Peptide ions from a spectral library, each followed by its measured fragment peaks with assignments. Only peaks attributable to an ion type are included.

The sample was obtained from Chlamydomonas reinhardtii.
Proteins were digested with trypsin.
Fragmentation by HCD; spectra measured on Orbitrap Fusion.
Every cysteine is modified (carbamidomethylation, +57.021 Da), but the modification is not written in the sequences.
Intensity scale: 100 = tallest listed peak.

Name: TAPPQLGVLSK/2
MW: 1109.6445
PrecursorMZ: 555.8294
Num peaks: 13
129.102 4 y1-H2O
130.086 2 y1-NH3
145.097 6 a2
147.113 3 y1
173.092 4 b2
234.145 4 y2
347.229 3 y3
421.261 18 y8 2+
469.787 100 y9 2+
592.346 2 int(PPQLGV)
616.400 2 y6
841.515 16 y8
938.567 8 y9
Confidence: confident